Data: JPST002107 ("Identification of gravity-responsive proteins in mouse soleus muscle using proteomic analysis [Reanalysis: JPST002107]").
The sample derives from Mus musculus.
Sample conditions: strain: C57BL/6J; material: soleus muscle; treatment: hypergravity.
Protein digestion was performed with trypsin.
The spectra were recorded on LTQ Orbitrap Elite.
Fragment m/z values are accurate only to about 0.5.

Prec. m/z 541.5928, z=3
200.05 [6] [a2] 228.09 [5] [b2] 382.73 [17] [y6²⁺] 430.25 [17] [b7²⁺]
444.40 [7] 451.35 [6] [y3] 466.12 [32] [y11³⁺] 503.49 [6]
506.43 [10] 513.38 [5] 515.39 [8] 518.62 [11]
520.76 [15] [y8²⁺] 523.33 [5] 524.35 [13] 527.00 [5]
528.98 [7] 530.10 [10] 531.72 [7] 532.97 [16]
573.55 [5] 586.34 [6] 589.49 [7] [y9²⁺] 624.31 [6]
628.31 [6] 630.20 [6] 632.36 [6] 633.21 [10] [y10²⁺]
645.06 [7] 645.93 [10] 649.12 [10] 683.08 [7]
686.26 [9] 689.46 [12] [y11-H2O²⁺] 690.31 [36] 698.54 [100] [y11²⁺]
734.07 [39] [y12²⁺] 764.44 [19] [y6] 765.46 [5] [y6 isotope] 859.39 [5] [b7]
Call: (+57.02)-VAMSHFEPSEYIR
Reliability: likely, 75%
Next best: anything else [unlikely, 25%]
Precursor neutral mass: 1621.757 Da